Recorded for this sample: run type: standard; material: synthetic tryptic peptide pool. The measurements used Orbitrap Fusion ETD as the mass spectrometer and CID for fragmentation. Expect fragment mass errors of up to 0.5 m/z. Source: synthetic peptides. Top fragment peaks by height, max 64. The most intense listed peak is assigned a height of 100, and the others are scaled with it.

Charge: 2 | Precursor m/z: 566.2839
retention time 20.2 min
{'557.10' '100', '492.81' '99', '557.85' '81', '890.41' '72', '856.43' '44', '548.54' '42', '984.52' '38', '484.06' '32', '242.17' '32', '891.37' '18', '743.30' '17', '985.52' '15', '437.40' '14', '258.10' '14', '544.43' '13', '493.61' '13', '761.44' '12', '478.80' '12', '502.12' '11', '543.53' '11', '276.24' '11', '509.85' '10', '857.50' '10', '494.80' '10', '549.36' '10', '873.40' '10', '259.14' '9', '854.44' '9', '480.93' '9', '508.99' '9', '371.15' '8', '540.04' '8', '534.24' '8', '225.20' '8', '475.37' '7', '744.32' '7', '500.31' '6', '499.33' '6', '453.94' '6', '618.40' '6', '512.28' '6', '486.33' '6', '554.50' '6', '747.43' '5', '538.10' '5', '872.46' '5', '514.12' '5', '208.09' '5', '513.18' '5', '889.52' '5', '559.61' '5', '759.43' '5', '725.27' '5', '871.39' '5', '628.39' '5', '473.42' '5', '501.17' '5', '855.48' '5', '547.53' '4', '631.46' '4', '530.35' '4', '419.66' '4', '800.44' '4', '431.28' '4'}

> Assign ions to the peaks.
prec-H2O++ = 557.10, b8++ = 492.81, y7 = 890.41, b7 = 856.43, b8 = 984.52, b2 = 242.17, y7 M+1 = 891.37, b6 = 743.30, b8 M+1 = 985.52, y2-H2O = 258.10, y6 = 761.44, y2 = 276.24, y8++ = 509.85, b7 M+1 = 857.50, y7-NH3 = 873.40, b3 = 371.15, b2-NH3 = 225.20, b4 = 499.33, y4-H2O = 486.33, y7-H2O = 872.46, b6-H2O = 725.27, b5 = 628.39

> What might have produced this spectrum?
LQEKEDLQE
Match confidence: very high
Other possibilities: none

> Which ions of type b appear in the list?
b2, b3, b4, b5, b6, b7 and b8.

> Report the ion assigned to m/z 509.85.
m/z 509.85 = y8++; the last 8 residues (QEKEDLQE), charge 2+.

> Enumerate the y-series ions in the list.
y2, y6, y7 and y8.

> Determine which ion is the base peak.
The identity of the m/z 557.10 peak is prec-H2O++: the whole peptide after loss of water.